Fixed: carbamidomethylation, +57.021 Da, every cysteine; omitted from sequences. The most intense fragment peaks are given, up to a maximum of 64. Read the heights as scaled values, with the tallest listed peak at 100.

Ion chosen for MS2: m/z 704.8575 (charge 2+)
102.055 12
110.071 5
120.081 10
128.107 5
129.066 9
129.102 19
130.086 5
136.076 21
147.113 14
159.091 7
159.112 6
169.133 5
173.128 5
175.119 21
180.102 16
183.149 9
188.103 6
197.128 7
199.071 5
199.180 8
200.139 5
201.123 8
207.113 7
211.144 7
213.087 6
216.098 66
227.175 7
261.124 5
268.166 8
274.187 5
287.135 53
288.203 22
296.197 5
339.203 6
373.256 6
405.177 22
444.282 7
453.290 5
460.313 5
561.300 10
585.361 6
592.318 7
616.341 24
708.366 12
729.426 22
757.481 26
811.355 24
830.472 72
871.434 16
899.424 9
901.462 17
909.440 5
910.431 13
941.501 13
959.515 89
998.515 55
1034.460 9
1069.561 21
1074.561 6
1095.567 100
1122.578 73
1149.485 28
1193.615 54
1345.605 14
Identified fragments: {"y1 +R": 175.119, "y2 +V": 274.187, "y3 +V": 373.256, "y5 +NE": 616.341, "y6 +L": 729.426, "y7 +T": 830.472, "y8 +E": 959.515, "y9 +Y": 1122.578, "y10 +A": 1193.615, "b2 +TN": 216.098, "b3 +A": 287.135, "y8-H2O": 941.501, "b2-NH3": 199.071, "a2": 188.103, "imm E": 102.055, "imm Y": 136.076}
Peptide matches:
1. TNAYETLNEVVR [99%]
Calculated mass: 1407.6994 Da
Intensity explained: 46%
Bond coverage: 9 of 11
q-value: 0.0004
Neutral mass: 1407.700 Da

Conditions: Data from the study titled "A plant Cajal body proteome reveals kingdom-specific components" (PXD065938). Organism of origin: Nicotiana benthamiana. Sample conditions: material: leaf nuclear fractions and isolated Cajal bodies; extract: fluorescence-activated sorted nuclei and particles, crosslink reversed; method: label-free, Orbitrap Exploris 480, top20 HCD; pooled peak list. Proteins were subjected to digestion with trypsin. Note that fragments of known charge are reported as if singly charged.